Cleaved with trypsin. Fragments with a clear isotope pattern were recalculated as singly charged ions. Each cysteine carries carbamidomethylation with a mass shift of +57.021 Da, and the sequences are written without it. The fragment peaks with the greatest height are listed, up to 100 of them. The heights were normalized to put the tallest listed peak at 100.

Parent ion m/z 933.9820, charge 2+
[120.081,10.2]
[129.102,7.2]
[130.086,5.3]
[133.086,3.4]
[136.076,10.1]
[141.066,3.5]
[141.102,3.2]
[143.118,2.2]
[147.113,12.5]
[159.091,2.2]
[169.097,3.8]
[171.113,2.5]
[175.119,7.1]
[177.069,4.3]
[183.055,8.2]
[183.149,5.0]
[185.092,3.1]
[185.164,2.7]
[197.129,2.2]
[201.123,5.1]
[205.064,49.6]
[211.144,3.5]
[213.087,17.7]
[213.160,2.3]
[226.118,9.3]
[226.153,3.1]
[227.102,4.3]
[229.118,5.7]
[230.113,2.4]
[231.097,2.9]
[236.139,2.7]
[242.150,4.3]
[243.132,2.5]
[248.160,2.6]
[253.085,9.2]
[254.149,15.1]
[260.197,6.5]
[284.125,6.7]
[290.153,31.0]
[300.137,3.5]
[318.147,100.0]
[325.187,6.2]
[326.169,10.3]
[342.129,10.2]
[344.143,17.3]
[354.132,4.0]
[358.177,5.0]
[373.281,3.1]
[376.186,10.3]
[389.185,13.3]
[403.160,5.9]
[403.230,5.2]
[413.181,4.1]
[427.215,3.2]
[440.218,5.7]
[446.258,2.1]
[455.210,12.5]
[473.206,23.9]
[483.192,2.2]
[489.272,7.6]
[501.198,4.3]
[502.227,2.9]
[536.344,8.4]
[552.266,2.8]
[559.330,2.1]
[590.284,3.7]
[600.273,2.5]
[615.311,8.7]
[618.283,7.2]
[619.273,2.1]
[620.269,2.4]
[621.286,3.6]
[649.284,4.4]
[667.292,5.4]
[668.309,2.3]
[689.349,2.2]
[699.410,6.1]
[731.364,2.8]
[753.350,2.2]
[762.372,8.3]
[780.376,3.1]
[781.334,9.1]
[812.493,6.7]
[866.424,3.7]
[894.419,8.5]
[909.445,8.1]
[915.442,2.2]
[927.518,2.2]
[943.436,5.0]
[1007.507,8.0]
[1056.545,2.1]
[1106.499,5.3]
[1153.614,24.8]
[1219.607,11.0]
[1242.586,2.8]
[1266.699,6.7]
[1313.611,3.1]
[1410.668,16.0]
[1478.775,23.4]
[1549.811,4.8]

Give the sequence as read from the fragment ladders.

Precursor record: m/z 933.9820 | charge 2+ | neutral mass 1865.949 Da.

Beginning at water plus a proton (19.018), read the y ions from the C-terminus:
y1 147.113: +128.095 = K
y2 260.197: +113.084 = L/I
y3 373.281: +113.084 = L/I
y4 536.344: +163.063 = Y
y5 699.410: +163.066 = Y
y6 812.493: +113.083 = L/I
y7 927.518: +115.025 = D
y9 1153.614: +226.096 = a gap consistent with E + P
y10 1266.699: +113.085 = L/I
y12 1478.775: +212.076 = a gap consistent with D + P
y13 1549.811: +71.036 = A
From the final y ion to the full peptide (MH+): 317.15 = an unread stretch

b ladder as read from the N-terminus, with a proton (1.007) as the base:
b2 205.064: +204.057 = a gap consistent with G + M(+15.99)
b3 318.147: +113.083 = L/I
b4 389.185: +71.038 = A

That gives {204.057}LA{212.076}L{226.096}DLYYLLK; these steps do not settle the rest. Mass does not tell L from I, so L stands for either.

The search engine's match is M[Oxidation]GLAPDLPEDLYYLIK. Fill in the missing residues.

204.057 = M[Oxidation]G (calculated 204.057)
212.076 = PD (calculated 212.080)
226.096 = PE (calculated 226.095)
Calculated mass 1865.948 Da; observed 1865.949 Da.

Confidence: confident
Matched peaks:
m/z 147.113: y1
m/z 260.197: y2
m/z 373.281: y3
m/z 536.344: y4
m/z 699.410: y5
m/z 812.493: y6
m/z 927.518: y7
m/z 1153.614: y9
m/z 1266.699: y10
m/z 1478.775: y12
m/z 1549.811: y13
m/z 205.064: b2
m/z 318.147: b3
m/z 389.185: b4
m/z 129.102: y1-H2O
m/z 130.086: y1-NH3
m/z 141.066: b2-CH4SO
m/z 254.149: b3-CH4SO
m/z 300.137: b3-H2O
m/z 325.187: b4-CH4SO
m/z 1313.611: b12-H2O
m/z 177.069: a2
m/z 290.153: a3
m/z 141.102: int. AP-CO
m/z 143.118: int. GL-CO
m/z 169.097: int. AP
m/z 171.113: int. GL
m/z 183.149: int. LP-CO
m/z 185.092: int. PD-CO
m/z 201.123: int. DL-CO
m/z 211.144: int. LP
m/z 213.087: int. PD
m/z 227.102: int. PE
m/z 229.118: int. DL
m/z 242.150: int. GLA
m/z 284.125: int. APD
m/z 326.169: int. PDL
m/z 342.129: int. PED
m/z 440.218: int. LYY
m/z 455.210: int. DLPE
m/z 552.266: int. PDLPE
m/z 667.292: int. PDLPED
m/z 781.334: int. PEDLYY
m/z 136.076: immonium Y